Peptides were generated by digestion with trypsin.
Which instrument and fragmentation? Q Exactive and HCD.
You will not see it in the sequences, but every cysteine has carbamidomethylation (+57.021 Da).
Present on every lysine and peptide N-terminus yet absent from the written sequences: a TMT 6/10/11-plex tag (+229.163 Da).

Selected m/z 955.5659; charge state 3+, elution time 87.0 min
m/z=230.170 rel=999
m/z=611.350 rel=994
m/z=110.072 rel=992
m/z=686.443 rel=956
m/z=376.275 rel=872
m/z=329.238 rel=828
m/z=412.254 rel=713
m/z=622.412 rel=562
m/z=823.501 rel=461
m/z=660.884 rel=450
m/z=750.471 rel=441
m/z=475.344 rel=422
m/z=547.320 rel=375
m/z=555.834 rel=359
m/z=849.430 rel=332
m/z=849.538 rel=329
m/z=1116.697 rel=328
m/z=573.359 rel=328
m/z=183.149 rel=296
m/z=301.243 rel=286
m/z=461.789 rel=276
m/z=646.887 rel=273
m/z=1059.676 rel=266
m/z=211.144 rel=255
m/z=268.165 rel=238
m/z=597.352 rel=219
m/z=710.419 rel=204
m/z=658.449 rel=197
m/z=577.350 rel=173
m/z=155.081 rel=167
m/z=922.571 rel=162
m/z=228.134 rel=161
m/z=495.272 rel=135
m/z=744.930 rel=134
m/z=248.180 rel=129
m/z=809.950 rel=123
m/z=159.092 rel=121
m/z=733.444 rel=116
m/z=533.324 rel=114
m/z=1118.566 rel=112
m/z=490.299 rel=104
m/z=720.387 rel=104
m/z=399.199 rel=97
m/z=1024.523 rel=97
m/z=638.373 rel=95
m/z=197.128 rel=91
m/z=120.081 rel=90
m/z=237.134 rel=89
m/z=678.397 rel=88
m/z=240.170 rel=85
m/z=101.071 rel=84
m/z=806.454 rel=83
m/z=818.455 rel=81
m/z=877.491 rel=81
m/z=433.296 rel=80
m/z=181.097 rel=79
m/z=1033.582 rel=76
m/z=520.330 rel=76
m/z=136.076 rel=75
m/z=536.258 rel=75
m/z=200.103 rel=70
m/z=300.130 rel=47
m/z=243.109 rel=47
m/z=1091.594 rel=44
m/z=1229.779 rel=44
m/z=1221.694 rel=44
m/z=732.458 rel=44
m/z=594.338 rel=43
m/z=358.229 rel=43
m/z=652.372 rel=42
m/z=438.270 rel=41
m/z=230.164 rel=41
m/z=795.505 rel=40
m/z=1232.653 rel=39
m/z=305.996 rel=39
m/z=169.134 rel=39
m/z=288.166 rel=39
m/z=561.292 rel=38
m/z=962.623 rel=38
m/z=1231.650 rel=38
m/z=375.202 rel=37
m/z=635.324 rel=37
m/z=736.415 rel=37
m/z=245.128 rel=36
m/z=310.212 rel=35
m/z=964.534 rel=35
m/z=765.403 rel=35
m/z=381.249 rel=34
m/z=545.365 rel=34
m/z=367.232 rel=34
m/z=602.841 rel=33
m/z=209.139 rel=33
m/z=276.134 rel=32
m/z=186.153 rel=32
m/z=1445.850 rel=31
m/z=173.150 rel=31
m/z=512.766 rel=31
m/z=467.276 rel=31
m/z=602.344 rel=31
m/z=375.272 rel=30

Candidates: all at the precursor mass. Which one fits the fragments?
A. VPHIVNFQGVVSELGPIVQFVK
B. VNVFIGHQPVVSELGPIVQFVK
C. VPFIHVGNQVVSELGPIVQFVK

VPFIHVGNQVVSELGPIVQFVK, labeled C. Matched b and y ions: 16 for A, 16 for B and 24 for C.

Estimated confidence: 0.99
Assigned peaks:
y(1) 376.275
y(2) 475.344
y(3) 622.412
y(4) 750.471
y(5) 849.538
y(6) 962.623
y(7) 1059.676
y(8) 1116.697
y(9) 1229.779
y(11) 1445.850
b(1) 329.238
b(3) 573.359
b(4) 686.443
b(5) 823.501
b(5)++ 412.254
b(6) 922.571
b(6)++ 461.789
b(7)++ 490.299
b(8)++ 547.320
b(9) 1221.694
b(9)++ 611.350
b(10)++ 660.884
b(11)++ 710.419
b(13)++ 818.455
y(4)-H2O 732.458
y(4)-NH3 733.444
b(9)-H2O++ 602.344
b(9)-NH3++ 602.841
b(10)-NH3++ 652.372
b(12)-H2O++ 744.930
b(13)-NH3++ 809.950
a(1) 301.243
a(3) 545.365
a(4) 658.449
a(5) 795.505
int(GP) 155.081
int(PI-CO) 183.149
int(HV-CO) 209.139
int(PI) 211.144
int(QV) 228.134
int(HV) 237.134
int(NQ) 243.109
int(PF) 245.128
int(LGP) 268.165
int(QF) 276.134
int(GNQ) 300.130
int(PIV) 310.212
int(GPIV) 367.232
int(VQF) 375.202
int(LGPI) 381.249
int(VGNQ) 399.199
int(PIVQ) 438.270
int(PFIH) 495.272
int(PFIHV) 594.338
immonium Q 101.071
immonium H 110.072
immonium F 120.081
cleaved tag 230.170